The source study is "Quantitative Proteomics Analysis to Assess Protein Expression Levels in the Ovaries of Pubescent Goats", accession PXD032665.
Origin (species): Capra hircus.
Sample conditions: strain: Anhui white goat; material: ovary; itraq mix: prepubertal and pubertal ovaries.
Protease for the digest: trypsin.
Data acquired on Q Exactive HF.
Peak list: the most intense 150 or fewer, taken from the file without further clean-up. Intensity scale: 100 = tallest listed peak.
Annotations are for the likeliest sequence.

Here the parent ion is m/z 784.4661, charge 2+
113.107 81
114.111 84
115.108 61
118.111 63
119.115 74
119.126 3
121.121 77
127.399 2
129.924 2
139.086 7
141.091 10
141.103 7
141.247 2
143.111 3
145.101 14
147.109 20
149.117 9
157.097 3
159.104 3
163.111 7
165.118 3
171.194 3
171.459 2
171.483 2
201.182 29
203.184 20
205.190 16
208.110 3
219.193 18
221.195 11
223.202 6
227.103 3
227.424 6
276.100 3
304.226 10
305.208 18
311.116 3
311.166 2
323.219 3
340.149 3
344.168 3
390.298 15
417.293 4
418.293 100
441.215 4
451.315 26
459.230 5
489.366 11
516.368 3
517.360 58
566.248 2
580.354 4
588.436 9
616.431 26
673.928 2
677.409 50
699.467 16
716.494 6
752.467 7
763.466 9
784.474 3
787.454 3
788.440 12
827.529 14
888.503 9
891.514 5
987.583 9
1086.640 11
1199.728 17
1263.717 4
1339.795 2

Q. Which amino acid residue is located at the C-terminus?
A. Lysine, symbol K.

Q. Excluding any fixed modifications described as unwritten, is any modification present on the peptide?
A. Yes, this peptide has an iTRAQ 8-plex tag on the N-terminus, oxidation on M4 and an iTRAQ 8-plex tag on K8.

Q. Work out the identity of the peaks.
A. 451.32 -> y1 +K(itraq8), 580.35 -> y2 +E, 677.41 -> y3 +P, 418.29 -> b1 +(itraq8)-L, 517.36 -> b2 +V, 616.43 -> b3 +V, 763.47 -> b4 +M(ox), 891.51 -> b5 +Q, 787.45 -> y4-H2O, 788.44 -> y4-NH3, 888.50 -> y5-CH4SO, 1086.64 -> y7-CH4SO, 699.47 -> b4-CH4SO, 390.30 -> a1, 489.37 -> a2, 588.44 -> a3, 752.47 -> parent-CH4SO++, 276.10 -> internal M(ox)Q, 305.21 -> tag ion, 113.11 -> tag reporter, 114.11 -> tag reporter, 115.11 -> tag reporter, 118.11 -> tag reporter, 119.12 -> tag reporter, 121.12 -> tag reporter

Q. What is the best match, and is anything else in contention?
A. (itraq8)-LVVM(ox)QPEK(itraq8), 99%

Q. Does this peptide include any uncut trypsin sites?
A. No missed cleavages.

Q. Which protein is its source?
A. Protein disulfide-isomerase (A0A8C2N8U2), residues 475 to 482 (not unique: other genes encoding it, 1).

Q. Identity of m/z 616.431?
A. mz=616.431; ion=b3; description=the first 3 residues (LVV), charge 1+